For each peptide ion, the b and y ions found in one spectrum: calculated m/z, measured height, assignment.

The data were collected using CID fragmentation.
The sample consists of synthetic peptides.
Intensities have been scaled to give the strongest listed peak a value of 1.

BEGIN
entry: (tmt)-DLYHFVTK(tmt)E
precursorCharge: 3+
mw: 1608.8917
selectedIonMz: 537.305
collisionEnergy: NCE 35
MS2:
345.1971   0.040 (b1), 379.7054   1.000 (b4^2), 426.7551   0.020 (y5^2), 453.2396   0.890 (b5^2), 458.2812   0.030 (b2),
495.2845   0.070 (y6^2), 502.7738   0.400 (b6^2), 505.3183   0.170 (y2), 553.2976   0.050 (b7^2), 606.3660   0.740 (y3),
621.3445   0.450 (b3), 633.3582   0.030 (y8^2), 705.4344   0.560 (y4), 758.4034   0.280 (b4), 852.5028   0.220 (y5),
905.4719   0.010 (b5)
END

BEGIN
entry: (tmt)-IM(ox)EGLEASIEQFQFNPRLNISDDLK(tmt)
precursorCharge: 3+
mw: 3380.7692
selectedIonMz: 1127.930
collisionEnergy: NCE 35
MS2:
376.2757   0.067 (y1), 489.3598   0.467 (y2), 490.2897   0.067 (b2), 604.3867   0.267 (y3), 700.4089   0.133 (y10^2),
918.4804   0.133 (b6), 968.5281   0.067 (y14^2), 989.5175   0.067 (b7), 1032.5574   0.200 (y15^2), 1033.5728   0.200 (y7),
1076.5496   0.200 (b8), 1097.0787   0.400 (y16^2), 1118.5671   0.067 (b17^2), 1153.6207   0.067 (y17^2), 1197.1367   0.133 (y18^2),
1232.6553   0.333 (y19^2), 1288.6726   0.133 (b20^2), 1297.1766   0.200 (y20^2), 1318.6761   0.133 (b10), 1353.7186   0.067 (y21^2),
1382.2294   0.400 (y22^2), 1389.7021   0.533 (b22^2), 1447.2156   1.000 (b23^2), 1503.7577   0.067 (b24^2), 1520.2684   0.067 (y24^2)
END

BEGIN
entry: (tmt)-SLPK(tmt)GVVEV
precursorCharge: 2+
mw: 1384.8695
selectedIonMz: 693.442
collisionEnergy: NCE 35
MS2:
317.2022   0.110 (b1), 430.2863   0.140 (b2), 442.8021   0.080 (b4^2), 471.3128   0.110 (b5^2), 520.8470   0.500 (b6^2),
535.3445   0.010 (y8^2), 570.3813   0.440 (b7^2), 634.9026   1.000 (b8^2), 859.5450   0.010 (y6), 884.5970   0.020 (b4),
956.5978   0.280 (y7), 1040.6869   0.030 (b6), 1069.6819   0.060 (y8), 1139.7552   0.020 (b7)
END

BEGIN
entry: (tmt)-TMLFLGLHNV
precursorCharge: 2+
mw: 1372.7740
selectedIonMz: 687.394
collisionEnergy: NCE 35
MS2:
232.1292   0.030 (y2), 270.1505   0.010 (y5^2), 331.2179   0.020 (b1), 369.1881   0.230 (y3), 456.7687   0.300 (y8^2),
462.2584   0.030 (b2), 482.2722   0.030 (y4), 522.2889   0.030 (y9^2), 539.2936   0.120 (y5), 571.8333   1.000 (b8^2),
575.3424   0.190 (b3), 652.3777   0.070 (y6), 722.4108   0.110 (b4), 799.4461   0.020 (y7), 835.4949   0.130 (b5),
892.5164   0.180 (b6), 1005.6005   0.340 (b7), 1142.6593   0.010 (b8)
END

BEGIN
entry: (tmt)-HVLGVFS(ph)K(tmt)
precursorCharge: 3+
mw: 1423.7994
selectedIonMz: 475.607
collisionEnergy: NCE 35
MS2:
233.6524   0.010 (b2^2), 290.1944   0.090 (b3^2), 318.7052   0.440 (b4^2), 345.6749   1.000 (y3^2), 367.2291   0.110 (b1),
368.2394   0.630 (b5^2), 376.2757   0.360 (y1), 395.2091   0.110 (y4^2), 423.7198   0.190 (y5^2), 441.7736   0.250 (b6^2),
466.2975   0.250 (b2), 480.2619   0.020 (y6^2), 525.2728   0.030 (b7^2), 529.7961   0.030 (y7^2), 543.2741   0.360 (y2),
579.3816   0.270 (b3), 636.4031   0.290 (b4), 690.3425   0.200 (y3), 735.4715   0.540 (b5), 789.4109   0.010 (y4),
846.4324   0.040 (y5)
END

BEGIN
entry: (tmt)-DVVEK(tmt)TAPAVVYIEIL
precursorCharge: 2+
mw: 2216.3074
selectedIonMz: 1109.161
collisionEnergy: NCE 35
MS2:
672.3766   0.010 (b4), 685.4082   0.070 (b9^2), 734.9424   0.180 (b10^2), 784.4766   0.350 (b11^2), 866.0083   0.250 (b12^2),
922.5503   0.150 (b13^2), 987.0716   1.000 (b14^2), 1016.6027   0.010 (y9), 1029.6345   0.060 (b5), 1043.6136   0.260 (b15^2),
1130.6821   0.020 (b6), 1201.7192   0.090 (b7), 1369.8091   0.010 (b9), 1468.8776   0.030 (b10), 1567.9459   0.030 (b11)
END

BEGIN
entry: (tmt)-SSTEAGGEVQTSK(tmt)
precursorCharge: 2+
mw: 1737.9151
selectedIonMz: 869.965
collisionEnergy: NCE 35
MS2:
317.2022   0.130 (b1), 376.2757   0.300 (y1), 404.2343   0.130 (b2), 460.7661   0.040 (y6^2), 463.3078   0.290 (y2),
505.2820   0.170 (b3), 517.7876   0.010 (y8^2), 564.3555   0.470 (y3), 634.3245   0.940 (b4), 692.4140   0.470 (y4),
705.3616   0.560 (b5), 762.3831   0.280 (b6), 791.4824   0.750 (y5), 819.4046   0.240 (b7), 920.5250   0.260 (y6),
948.4471   0.770 (b8), 977.5465   0.330 (y7), 1034.5680   0.910 (y8), 1047.5156   0.450 (b9), 1105.6051   1.000 (y9),
1175.5742   0.400 (b10), 1234.6477   0.230 (y10), 1276.6218   0.190 (b11), 1335.6953   0.210 (y11), 1363.6538   0.130 (b12),
1422.7274   0.240 (y12)
END

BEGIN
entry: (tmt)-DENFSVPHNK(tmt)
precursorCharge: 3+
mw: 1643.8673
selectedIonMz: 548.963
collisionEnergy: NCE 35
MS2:
314.1924   0.350 (y3^2), 345.1971   0.060 (b1), 362.7188   1.000 (y4^2), 376.2757   0.170 (y1), 412.2530   0.050 (y5^2),
474.2397   0.060 (b2), 490.3187   0.750 (y2), 529.3032   0.020 (y7^2), 578.2852   0.110 (b8^2), 586.3247   0.030 (y8^2),
588.2827   0.110 (b3), 627.3776   0.230 (y3), 635.3067   0.080 (b9^2), 650.8460   0.020 (y9^2), 724.4304   0.650 (y4),
735.3511   0.120 (b4), 822.3831   0.290 (b5), 823.4988   0.100 (y5), 921.4515   0.790 (b6)
END

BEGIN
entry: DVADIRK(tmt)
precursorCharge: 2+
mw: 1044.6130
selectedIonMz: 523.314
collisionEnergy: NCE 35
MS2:
215.1026   0.044 (b2), 335.6796   0.289 (b6^2), 376.2757   0.356 (y1), 380.7476   0.044 (y4^2), 401.1667   0.067 (b4),
416.2661   0.089 (y5^2), 465.8003   1.000 (y6^2), 514.2507   0.511 (b5), 645.4609   0.044 (y3), 670.3519   0.067 (b6)
END